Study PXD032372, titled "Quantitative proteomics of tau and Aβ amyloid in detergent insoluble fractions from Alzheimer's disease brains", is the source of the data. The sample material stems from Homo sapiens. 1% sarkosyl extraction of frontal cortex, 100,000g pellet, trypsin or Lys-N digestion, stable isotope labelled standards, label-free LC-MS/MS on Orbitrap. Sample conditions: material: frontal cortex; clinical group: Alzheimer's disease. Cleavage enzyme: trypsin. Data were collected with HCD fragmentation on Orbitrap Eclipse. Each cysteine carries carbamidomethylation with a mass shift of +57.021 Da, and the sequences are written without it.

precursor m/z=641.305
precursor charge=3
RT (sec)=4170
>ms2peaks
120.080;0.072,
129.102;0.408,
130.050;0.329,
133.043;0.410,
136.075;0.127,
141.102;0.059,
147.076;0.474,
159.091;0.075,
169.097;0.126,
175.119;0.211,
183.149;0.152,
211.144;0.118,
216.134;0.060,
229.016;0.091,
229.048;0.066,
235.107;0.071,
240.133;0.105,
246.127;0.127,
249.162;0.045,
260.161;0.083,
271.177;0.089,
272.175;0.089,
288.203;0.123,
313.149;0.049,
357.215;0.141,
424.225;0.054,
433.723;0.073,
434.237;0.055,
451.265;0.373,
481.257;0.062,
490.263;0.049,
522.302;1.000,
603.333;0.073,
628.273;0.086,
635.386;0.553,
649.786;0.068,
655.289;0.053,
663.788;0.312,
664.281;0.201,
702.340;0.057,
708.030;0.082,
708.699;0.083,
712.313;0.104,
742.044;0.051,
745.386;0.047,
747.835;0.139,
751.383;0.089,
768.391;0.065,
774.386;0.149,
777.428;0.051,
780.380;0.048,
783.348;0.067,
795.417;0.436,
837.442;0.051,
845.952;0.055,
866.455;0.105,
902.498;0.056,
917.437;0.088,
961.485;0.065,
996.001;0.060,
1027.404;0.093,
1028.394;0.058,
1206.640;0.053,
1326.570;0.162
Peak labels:
y1 147.076
y2 260.161
y3 357.215
b10^2 628.273
b11 1326.570
b11^2 663.788
b12^2 712.313
b13^2 747.835
b14^2 783.348
y1-NH3 130.050
a2 272.175
int. APA 240.133
int. SGAP 313.149
immonium C(cam) 133.043
immonium Y 136.075
immonium W 159.091
Leading candidate: WLN[+0.9840]VHYHCSGAPAAPLQ
Posterior probability: 80%
Could also be: -
Neutral mass: 1920.893 Da